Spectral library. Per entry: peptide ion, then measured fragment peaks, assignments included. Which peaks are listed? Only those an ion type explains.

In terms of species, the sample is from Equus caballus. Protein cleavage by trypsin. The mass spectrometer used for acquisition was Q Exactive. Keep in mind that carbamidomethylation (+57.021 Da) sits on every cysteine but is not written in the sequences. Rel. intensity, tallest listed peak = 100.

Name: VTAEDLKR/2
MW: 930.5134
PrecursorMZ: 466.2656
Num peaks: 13
102.056 29 imm E
158.092 18 y1-NH3
173.129 77 a2
175.119 97 y1
183.113 40 b2-H2O
201.123 22 b2
303.215 16 y2
416.299 52 y3
416.730 23 y7(2+)
531.326 50 y4
660.369 51 y5
731.405 100 y6
832.453 56 y7
Conf.: very high

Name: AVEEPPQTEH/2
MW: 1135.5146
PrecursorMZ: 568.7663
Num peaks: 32
101.072 6 imm Q
102.056 12 imm E
110.072 11 imm H
143.118 100 a2
156.077 26 y1
171.113 62 b2
201.124 5 int(VE-CO)
213.087 4 int(TE-H2O)
226.119 9 int(PQ)
229.119 7 int(VE)
231.098 9 int(TE)
241.082 12 int(EE-H2O)
259.093 12 int(EE)
267.109 4 y2-H2O
285.120 5 y2
300.156 11 b3
306.143 8 y5(2+)
309.156 4 int(PQT-H2O)
323.172 8 int(PPQ)
327.167 5 int(PQT)
354.670 22 y6(2+)
368.157 3 y3-H2O
386.168 10 y3
424.220 5 int(PPQT)
456.210 6 int(PQTE)
497.200 5 y4-NH3
514.225 3 y4
553.263 13 int(PPQTE)
611.279 24 y5
690.321 5 y6-H2O
708.332 57 y6
819.364 5 y7-H2O
Conf.: very high